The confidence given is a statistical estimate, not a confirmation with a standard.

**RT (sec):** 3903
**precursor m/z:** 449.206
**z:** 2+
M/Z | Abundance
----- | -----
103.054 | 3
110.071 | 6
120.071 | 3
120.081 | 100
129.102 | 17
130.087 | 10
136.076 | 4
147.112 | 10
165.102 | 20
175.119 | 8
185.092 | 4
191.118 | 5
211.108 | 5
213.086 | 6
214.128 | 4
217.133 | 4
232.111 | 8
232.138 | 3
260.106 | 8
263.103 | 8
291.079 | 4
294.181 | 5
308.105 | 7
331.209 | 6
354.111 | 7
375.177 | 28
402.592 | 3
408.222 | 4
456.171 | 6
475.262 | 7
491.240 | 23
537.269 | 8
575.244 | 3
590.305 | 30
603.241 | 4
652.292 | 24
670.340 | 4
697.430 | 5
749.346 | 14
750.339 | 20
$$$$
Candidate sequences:
1. FC(+57.02)VC(+57.02)VGR (prob. 99%)
Molecular formula: C37H60N12O10S2
Explained intensity: 48%
Bond coverage: 6 of 6
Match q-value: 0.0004
Stretches of unproven order: none
Ion assignments:
120.081 → imm. F
175.119 → y(1)+
214.128 → y(2)-H2O+
232.111 → internal C(+57.02)V-CO
232.138 → y(2)+
260.106 → internal C(+57.02)V
308.105 → b(2)+
331.209 → y(3)+
491.240 → y(4)+
590.305 → y(5)+
750.339 → y(6)+

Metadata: Source organism: Sus scrofa domesticus. Proteolytic enzyme: trypsin. Instrument used: Q Exactive HF. Fragmentation used: HCD.